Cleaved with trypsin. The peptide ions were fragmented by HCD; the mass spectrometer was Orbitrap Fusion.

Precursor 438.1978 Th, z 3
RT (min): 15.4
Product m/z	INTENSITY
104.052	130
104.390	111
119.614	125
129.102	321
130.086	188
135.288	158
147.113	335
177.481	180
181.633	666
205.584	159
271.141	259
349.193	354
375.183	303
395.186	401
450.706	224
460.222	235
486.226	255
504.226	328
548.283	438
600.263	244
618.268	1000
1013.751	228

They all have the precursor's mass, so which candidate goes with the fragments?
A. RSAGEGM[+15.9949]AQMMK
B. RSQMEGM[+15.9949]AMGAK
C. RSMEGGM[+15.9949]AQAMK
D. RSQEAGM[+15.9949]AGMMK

Option: C; peptide: RSMEGGM[+15.9949]AQAMK. Count the b and y ions that match: 1 for A, 1 for B, 6 for C and 1 for D.

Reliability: 98%
Interpreted peaks: 104.052 immonium M; 129.102 y(1)-H2O; 130.086 y(1)-NH3; 147.113 y(1); 271.141 int(AQA); 349.193 y(3); 375.183 b(3); 460.222 y(4)-NH3; 504.226 b(4); 548.283 y(5); 600.263 b(6)-H2O; 618.268 b(6)